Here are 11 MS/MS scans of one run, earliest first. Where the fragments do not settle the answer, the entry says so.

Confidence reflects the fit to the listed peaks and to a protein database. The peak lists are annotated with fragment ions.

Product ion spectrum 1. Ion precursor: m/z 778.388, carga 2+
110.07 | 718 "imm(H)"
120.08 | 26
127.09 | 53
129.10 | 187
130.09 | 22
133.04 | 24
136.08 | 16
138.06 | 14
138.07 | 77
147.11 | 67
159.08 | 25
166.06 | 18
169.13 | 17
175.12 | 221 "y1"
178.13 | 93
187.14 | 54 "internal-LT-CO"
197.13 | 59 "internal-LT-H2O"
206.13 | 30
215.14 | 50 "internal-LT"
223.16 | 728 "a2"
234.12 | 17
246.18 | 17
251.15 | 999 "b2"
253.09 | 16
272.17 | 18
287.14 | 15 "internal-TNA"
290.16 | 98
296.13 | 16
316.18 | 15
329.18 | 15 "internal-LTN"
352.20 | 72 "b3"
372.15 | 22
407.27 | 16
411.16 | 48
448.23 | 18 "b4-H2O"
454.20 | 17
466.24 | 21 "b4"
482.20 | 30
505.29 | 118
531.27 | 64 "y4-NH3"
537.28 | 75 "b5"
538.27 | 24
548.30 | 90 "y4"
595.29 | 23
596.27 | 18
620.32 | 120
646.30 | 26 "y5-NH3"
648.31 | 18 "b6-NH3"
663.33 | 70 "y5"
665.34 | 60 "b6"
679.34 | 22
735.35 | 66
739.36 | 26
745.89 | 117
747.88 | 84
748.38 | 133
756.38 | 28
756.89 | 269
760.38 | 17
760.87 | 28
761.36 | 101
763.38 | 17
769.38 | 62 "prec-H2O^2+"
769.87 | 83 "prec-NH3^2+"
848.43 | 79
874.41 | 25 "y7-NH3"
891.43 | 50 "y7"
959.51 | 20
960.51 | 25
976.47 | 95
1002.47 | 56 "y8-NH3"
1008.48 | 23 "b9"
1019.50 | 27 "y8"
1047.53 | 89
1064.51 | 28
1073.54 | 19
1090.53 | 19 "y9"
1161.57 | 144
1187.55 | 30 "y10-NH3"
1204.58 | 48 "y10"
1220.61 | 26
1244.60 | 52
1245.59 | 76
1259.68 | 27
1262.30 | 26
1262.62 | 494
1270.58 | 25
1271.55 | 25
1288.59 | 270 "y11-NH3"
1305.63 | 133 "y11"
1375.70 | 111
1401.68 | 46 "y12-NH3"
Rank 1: HLTNAQIDDAMK(carb)R
Est. probability: 0.85
Molecular formula: C63H106N22O22S
Calculated mass: 1554.7573 Da
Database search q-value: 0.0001

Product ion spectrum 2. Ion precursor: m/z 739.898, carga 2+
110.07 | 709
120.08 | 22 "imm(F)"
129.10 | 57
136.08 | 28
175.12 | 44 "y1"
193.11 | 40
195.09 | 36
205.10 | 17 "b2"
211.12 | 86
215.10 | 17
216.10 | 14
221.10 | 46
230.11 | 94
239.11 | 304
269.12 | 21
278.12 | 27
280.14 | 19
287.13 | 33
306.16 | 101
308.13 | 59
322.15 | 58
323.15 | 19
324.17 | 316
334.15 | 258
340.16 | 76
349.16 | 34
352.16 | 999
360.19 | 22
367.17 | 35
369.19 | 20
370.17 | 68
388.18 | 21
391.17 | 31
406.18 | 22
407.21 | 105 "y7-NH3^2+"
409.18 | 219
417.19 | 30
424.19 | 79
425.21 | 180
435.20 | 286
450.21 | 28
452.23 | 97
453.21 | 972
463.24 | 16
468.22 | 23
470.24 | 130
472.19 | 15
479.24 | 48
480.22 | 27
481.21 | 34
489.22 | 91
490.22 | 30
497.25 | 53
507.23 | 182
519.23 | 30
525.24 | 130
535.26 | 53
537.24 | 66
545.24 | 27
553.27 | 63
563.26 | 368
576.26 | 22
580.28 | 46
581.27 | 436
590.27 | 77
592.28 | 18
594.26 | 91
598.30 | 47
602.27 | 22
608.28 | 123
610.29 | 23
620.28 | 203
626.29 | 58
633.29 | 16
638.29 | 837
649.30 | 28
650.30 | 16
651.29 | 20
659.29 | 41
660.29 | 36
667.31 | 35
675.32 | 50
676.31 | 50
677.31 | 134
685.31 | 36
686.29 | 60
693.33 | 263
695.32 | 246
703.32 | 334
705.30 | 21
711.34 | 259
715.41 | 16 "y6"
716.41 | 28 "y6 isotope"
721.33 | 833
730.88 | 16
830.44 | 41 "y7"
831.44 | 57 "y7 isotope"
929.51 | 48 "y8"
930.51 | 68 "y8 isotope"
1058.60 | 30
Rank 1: FGSQKVDEALVQR via the M+2 peak
Est. probability: 0.35

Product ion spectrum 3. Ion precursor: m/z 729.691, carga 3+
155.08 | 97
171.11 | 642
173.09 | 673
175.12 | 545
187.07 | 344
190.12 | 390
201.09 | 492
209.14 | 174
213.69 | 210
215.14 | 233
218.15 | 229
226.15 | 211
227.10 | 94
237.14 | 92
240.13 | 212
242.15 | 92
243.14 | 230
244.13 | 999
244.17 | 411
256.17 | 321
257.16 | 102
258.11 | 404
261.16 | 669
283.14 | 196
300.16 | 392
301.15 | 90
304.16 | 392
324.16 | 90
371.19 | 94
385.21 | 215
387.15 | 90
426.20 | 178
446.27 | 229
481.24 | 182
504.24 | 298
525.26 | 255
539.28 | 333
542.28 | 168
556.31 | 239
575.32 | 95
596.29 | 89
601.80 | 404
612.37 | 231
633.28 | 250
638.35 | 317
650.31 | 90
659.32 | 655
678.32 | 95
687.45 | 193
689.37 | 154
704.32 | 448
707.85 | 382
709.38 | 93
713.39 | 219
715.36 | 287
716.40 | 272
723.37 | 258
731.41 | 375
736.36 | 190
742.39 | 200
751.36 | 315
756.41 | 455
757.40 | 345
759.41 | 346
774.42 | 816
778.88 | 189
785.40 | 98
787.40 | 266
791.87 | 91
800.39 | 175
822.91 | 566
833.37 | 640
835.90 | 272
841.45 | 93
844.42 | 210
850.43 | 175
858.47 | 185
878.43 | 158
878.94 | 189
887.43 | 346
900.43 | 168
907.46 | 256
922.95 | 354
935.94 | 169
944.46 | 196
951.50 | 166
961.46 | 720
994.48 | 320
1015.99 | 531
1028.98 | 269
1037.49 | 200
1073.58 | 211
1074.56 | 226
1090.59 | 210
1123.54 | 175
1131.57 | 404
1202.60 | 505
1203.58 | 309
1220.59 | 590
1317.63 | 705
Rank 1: none found

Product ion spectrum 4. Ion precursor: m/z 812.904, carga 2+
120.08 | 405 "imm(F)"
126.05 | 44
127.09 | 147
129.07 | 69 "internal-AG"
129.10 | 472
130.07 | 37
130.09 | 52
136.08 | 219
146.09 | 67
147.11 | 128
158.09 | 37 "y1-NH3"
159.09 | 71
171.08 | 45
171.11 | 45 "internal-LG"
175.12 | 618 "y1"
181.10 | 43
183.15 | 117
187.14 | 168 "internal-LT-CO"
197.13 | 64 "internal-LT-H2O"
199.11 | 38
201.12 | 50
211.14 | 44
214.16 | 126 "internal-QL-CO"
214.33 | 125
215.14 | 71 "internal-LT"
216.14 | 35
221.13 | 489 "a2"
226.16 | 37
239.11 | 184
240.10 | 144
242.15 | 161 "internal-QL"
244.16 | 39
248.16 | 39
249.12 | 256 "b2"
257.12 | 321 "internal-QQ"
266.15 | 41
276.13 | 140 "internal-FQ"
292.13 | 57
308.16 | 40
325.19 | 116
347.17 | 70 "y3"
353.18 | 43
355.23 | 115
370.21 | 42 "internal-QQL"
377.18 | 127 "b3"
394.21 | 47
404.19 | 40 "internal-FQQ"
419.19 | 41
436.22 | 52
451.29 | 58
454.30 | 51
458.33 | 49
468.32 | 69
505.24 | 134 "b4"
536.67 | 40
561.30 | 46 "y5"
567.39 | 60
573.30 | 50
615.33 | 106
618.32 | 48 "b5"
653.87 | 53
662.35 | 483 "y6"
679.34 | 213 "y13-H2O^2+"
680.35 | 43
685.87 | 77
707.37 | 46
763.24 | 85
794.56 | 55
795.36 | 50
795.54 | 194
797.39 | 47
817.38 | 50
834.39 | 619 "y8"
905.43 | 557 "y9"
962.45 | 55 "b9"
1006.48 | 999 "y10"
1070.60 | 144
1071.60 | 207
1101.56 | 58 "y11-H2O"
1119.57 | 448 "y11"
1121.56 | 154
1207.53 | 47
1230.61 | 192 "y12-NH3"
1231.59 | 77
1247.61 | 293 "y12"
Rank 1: TFQQLTAGDTTLGDR via the M+1 peak
Est. probability: 0.99
Molecular formula: C68H110N20O26
Calculated mass: 1622.7900 Da
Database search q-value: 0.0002

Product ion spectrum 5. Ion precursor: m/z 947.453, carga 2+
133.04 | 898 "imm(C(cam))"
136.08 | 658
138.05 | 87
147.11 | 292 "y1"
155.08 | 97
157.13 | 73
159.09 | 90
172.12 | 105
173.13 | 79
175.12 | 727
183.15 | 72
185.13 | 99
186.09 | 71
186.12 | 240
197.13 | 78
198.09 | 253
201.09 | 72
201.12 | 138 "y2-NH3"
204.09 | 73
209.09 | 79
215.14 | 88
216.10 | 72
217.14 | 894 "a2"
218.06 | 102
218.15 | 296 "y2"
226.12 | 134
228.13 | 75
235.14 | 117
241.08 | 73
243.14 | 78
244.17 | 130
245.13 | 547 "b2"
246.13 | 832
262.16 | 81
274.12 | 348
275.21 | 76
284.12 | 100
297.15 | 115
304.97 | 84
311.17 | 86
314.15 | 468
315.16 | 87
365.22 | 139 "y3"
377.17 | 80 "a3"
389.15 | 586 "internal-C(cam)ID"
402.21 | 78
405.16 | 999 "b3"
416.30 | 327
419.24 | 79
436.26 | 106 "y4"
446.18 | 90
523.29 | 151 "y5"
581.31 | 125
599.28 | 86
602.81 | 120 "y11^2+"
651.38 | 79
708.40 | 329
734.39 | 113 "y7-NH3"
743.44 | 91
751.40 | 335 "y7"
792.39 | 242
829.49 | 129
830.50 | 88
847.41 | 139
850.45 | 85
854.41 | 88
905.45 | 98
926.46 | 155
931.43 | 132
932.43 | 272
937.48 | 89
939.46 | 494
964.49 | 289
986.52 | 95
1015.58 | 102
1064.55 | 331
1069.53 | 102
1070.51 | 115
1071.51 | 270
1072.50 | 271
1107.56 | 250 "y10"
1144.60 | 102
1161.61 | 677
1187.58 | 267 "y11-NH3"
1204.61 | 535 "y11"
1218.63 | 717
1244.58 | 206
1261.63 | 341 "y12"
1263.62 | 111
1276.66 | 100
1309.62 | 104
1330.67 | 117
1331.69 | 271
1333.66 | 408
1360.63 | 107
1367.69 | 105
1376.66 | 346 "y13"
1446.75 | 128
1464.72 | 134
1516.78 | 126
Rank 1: MIC(cam)IDGPPC(cam)VGK(carb)SAFAK
Est. probability: 0.85
Molecular formula: C81H132N22O24S3
Calculated mass: 1892.8947 Da
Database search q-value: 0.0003

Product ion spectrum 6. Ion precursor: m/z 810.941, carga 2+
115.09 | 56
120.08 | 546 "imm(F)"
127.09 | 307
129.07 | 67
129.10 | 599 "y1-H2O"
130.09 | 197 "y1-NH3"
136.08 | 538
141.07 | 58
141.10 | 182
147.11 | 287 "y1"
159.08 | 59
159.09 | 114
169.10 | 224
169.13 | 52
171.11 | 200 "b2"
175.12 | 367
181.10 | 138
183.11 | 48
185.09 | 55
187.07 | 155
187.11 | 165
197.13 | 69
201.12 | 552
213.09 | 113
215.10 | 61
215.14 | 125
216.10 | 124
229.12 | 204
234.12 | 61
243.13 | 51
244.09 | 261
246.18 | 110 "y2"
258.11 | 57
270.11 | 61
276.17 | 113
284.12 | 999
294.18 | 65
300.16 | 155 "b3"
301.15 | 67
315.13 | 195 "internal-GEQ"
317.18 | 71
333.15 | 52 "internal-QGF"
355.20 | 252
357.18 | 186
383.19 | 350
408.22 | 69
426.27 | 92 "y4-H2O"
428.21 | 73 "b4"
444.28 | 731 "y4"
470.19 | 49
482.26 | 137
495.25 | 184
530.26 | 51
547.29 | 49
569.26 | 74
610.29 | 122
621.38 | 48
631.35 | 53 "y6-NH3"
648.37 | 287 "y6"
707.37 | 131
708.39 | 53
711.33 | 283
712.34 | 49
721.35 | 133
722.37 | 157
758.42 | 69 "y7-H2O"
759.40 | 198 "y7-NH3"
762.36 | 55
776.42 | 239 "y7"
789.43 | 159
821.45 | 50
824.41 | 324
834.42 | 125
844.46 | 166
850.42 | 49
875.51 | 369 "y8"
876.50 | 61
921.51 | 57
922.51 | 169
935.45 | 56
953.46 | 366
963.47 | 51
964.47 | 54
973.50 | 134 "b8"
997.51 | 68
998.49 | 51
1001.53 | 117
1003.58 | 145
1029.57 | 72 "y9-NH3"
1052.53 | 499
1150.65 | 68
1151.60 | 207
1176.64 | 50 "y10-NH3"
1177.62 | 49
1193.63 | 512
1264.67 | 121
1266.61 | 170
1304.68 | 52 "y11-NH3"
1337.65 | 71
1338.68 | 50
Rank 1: LGEQFK(carb)VQGFPTVK
Est. probability: 0.90
Molecular formula: C75H117N19O21
Calculated mass: 1619.8671 Da
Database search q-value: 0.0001

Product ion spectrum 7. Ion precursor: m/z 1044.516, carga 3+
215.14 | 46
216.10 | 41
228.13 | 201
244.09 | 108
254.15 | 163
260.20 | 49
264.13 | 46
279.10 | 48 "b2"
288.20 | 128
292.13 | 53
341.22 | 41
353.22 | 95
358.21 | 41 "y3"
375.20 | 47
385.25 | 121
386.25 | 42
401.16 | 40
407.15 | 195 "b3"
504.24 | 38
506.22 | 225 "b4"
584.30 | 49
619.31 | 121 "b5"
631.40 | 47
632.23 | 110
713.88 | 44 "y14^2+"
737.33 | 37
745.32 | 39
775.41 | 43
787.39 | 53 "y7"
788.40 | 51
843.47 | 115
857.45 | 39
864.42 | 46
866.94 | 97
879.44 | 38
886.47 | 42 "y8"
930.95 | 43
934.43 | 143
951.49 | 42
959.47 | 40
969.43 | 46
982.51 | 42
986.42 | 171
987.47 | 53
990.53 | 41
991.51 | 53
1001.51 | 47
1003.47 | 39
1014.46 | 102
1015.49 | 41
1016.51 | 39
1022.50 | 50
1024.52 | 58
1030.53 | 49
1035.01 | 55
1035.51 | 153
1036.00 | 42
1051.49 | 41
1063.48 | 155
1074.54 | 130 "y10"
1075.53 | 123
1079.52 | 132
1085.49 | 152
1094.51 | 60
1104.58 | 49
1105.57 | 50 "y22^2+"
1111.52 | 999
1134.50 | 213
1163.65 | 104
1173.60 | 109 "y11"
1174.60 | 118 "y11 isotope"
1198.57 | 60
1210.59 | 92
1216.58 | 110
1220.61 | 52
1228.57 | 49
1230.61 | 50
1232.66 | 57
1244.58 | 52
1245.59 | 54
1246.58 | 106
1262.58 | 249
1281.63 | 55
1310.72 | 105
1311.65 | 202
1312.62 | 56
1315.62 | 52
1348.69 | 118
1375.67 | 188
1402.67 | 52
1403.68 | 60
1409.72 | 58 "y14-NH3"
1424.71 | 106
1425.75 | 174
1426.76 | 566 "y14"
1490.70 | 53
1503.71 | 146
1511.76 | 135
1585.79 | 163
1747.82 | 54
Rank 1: DYQVLPGM(ox)SENPSVAVPGVVSTVVQDSPNK via the M+2 peak
Est. probability: 0.40
Not ruled out: DYQVLPGM(ox)SEN(deam)PSVAVPGVVSTVVQDSPNK via the M+1 peak (0.40); DYQVLP(ox)GMSENPSVAVPGVVSTVVQDSPNK via the M+2 peak (0.10)

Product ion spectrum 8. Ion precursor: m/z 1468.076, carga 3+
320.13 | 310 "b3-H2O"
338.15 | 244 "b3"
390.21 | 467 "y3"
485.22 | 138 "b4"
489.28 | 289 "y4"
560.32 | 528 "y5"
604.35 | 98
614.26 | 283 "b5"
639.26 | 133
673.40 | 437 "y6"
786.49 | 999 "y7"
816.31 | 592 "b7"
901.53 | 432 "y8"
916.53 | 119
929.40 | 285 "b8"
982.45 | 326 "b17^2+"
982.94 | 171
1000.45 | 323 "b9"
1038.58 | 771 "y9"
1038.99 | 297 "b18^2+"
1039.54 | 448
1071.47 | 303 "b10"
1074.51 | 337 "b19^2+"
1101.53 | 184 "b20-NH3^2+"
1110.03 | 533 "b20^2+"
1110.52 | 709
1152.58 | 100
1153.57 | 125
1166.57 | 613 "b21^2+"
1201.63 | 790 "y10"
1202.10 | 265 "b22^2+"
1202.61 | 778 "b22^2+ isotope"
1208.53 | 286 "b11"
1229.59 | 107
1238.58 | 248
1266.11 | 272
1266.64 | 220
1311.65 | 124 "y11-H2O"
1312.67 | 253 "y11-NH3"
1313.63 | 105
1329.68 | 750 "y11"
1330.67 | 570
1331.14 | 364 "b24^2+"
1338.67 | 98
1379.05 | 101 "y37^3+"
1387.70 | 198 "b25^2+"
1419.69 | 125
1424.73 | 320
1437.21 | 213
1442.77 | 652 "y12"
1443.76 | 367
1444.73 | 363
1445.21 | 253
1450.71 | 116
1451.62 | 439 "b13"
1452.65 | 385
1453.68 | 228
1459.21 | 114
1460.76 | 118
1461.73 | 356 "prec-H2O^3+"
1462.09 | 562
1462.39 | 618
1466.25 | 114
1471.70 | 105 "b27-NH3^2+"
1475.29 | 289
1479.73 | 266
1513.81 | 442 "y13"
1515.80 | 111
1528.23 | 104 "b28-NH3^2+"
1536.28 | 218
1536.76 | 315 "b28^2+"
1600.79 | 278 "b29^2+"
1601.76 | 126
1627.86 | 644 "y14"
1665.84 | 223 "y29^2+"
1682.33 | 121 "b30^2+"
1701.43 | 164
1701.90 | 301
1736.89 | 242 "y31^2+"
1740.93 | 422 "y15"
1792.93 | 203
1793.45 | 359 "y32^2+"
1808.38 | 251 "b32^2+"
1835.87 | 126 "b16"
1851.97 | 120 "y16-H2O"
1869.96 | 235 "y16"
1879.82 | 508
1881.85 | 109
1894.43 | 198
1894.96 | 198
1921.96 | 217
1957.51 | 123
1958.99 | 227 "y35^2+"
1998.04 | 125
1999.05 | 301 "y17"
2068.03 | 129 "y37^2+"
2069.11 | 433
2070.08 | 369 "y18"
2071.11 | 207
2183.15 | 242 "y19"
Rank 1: HEAFESDLAAHQDRVEQIAAIAQ(deam)ELNALQYHDILAVNTR via the M+1 peak
Est. probability: 0.70
Not ruled out: HEAFESDLAAHQDRVEQIAAIAQELNALQYHDILAVNTR via the M+2 peak (0.10); HEAFESDLAAHQDRVEQIAAIAQELN(deam)ALQYHDILAVNTR via the M+1 peak (0.05)
A deamidated peptide is hard to tell from a heavier isotope of the unmodified one.

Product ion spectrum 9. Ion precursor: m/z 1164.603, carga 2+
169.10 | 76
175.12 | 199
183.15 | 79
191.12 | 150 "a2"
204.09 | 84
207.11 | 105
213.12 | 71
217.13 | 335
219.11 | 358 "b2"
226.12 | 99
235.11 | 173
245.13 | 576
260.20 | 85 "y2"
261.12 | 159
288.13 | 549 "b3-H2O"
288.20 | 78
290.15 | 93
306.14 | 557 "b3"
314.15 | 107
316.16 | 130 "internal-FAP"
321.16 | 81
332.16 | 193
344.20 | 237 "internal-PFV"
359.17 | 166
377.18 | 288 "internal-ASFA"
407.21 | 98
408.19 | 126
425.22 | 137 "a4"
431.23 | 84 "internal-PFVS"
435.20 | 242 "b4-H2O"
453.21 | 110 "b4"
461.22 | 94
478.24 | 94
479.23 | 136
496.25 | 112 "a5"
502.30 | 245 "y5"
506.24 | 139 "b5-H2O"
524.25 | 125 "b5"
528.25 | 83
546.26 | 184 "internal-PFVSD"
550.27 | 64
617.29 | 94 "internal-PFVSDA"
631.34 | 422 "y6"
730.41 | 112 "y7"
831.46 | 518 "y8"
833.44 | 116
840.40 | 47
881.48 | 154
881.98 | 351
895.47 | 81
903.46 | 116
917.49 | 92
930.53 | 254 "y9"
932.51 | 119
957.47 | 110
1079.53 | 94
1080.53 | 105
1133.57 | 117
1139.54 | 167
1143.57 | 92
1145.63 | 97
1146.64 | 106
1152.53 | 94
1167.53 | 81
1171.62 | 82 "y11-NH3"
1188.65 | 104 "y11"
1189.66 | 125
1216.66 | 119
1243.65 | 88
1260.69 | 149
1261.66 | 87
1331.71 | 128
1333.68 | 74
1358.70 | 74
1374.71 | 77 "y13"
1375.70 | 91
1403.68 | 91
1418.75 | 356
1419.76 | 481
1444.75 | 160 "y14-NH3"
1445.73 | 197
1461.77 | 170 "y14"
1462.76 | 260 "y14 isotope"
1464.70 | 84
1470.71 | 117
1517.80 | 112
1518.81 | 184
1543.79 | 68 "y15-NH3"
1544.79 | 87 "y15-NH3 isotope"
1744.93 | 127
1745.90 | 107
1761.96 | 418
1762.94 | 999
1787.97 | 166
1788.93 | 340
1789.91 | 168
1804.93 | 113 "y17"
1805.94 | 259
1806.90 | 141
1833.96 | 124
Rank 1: FASFAPFVSDASK(carb)VTVEGNALK
Est. probability: 0.85
Molecular formula: C106H162N26O33
Calculated mass: 2327.1798 Da
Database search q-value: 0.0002

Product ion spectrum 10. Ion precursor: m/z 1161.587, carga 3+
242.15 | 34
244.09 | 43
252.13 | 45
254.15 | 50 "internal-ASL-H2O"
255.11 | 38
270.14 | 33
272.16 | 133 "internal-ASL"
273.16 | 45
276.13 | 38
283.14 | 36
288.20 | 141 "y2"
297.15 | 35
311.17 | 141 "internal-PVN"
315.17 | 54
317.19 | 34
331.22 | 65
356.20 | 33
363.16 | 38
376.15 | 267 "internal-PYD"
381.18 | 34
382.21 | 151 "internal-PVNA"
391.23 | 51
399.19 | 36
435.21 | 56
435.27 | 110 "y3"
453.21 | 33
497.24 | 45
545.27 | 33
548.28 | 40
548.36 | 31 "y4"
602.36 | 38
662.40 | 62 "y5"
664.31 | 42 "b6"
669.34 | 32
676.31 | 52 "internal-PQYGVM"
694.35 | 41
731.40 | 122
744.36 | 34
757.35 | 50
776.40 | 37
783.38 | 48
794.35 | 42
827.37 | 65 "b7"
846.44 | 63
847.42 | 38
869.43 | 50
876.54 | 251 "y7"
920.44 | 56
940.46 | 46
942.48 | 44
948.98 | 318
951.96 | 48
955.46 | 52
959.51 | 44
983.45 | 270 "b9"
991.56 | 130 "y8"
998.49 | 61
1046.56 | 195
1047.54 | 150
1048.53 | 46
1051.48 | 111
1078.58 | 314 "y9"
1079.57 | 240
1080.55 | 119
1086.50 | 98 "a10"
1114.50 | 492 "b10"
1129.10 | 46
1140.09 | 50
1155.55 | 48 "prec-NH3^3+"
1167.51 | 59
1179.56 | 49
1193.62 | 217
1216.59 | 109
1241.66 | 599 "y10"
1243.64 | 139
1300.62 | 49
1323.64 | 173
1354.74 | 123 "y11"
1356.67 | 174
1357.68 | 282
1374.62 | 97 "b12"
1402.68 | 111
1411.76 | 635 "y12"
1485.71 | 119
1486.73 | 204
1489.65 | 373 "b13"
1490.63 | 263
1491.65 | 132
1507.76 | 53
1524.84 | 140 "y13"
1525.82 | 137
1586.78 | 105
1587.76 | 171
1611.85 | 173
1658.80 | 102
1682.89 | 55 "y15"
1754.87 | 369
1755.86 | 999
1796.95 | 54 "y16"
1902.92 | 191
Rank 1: AETHPQYGVMPYDPVNASLGIYSDTLNIFIR via the M+1 peak
Est. probability: 0.90
Molecular formula: C158H237N39O48S
Calculated mass: 3480.7024 Da
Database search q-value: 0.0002

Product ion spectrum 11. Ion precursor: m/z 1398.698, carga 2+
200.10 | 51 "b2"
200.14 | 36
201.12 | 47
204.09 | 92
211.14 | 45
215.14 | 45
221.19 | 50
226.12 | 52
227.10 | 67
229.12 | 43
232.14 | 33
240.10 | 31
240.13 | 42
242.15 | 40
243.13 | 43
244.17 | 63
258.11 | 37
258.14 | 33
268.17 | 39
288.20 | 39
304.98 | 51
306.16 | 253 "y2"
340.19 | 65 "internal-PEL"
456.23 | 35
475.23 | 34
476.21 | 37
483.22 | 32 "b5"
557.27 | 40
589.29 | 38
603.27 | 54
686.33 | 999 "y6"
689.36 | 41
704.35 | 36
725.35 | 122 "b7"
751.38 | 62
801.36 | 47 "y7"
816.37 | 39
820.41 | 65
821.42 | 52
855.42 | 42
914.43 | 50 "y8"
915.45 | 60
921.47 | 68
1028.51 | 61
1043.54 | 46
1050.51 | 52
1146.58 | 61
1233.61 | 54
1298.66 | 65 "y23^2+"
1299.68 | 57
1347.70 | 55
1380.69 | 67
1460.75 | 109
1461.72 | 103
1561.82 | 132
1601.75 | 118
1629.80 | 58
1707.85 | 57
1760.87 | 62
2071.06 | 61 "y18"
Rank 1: AQADPELPLEELYN(deam)AIIIDPPADMR via the M+1 peak
Est. probability: 0.80

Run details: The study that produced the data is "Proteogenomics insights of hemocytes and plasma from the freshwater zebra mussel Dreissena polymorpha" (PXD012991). Sample: Dreissena polymorpha. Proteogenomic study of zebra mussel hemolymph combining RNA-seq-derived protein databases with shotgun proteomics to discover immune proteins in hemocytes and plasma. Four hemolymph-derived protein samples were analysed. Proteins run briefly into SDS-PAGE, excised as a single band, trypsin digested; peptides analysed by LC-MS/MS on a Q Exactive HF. Proteolysis: trypsin.